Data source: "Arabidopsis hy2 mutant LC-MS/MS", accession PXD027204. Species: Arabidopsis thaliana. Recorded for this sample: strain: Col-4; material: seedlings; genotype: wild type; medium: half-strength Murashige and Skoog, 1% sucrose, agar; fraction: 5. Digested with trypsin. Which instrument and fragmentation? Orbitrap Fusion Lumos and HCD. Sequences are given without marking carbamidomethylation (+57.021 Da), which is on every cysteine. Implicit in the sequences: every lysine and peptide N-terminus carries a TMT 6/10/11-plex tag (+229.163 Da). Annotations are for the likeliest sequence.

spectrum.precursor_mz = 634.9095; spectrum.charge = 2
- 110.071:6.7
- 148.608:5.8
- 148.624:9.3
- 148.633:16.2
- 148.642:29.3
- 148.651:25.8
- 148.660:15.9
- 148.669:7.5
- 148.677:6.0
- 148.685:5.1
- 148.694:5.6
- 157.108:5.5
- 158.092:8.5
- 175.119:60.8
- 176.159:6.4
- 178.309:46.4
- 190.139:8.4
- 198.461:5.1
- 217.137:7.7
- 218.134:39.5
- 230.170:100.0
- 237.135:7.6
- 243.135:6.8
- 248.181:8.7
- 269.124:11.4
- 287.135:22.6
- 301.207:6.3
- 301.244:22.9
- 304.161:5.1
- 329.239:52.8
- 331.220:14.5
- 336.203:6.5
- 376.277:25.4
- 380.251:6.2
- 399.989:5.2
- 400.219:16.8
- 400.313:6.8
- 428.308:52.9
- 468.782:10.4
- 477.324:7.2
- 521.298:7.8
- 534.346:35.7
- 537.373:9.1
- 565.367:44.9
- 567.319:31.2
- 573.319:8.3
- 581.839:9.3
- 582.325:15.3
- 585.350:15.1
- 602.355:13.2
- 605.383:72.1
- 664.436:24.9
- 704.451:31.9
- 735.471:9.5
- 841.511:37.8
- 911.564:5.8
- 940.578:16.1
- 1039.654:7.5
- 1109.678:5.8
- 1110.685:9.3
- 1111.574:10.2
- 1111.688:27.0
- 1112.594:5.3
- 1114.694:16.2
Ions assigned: 376.28: y1, 477.32: y2, 534.35: y3, 605.38: y4, 704.45: y5, 841.51: y6, 940.58: y7, 329.24: b1, 428.31: b2, 565.37: b3, 664.44: b4, 735.47: b5, 301.24: a1, 400.31: a2, 537.37: a3, 336.20: internal VHV, 110.07: imm. H, 230.17: tag ion
Ranked matches:
- VVHVAGTK 99%
Molecular formula: C52[13C]8H103N13[15N]2O14
Calculated monoisotopic mass: 1267.8018 Da
Error: +2.1 ppm
Share of listed intensity explained: 47%
Cleavages seen: 7 of 7
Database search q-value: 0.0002
Observed mass: 1267.804 Da
Stretches of unproven order: none